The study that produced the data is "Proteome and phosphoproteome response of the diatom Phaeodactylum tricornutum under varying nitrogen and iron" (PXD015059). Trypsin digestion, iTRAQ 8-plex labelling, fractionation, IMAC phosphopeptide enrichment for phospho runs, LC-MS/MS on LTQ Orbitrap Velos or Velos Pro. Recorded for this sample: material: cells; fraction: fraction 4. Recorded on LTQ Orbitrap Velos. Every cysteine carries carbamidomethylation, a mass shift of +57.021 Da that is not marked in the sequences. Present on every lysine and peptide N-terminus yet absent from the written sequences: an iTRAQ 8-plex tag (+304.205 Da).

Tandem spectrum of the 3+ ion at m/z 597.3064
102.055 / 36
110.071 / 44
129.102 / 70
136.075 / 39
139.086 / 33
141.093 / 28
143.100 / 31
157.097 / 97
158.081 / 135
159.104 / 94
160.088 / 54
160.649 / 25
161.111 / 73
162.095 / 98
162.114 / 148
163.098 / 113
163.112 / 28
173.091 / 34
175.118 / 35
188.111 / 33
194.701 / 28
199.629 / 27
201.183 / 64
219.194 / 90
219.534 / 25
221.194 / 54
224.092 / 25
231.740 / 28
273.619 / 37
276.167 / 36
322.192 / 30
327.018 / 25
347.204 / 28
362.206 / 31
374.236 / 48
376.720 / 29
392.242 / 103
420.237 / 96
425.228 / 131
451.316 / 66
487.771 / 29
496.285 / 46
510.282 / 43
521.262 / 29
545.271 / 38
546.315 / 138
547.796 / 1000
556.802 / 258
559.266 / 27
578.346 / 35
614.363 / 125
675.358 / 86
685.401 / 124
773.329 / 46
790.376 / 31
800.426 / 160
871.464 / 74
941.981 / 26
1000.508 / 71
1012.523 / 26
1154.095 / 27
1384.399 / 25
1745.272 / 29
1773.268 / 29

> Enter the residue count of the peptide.
Residues: 15.

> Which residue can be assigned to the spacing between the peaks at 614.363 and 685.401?
The two peaks differ by 71.038; this matches alanine (A), residue mass 71.037.

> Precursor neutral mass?
A neutral mass of 1788.897 Da follows from (m/z − 1.00728) × 3.

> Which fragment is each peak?
175.118 = y1 | 276.167 = y2 | 347.204 = y3 | 614.363 = y6 | 685.401 = y7 | 800.426 = y8 | 871.464 = y9 | 1000.508 = y10 | 392.242 = b1 | 546.315 = b3 | 102.055 = imm E

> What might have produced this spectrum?
1. SPGPM[Oxidation]EADAGPLATR - 0.95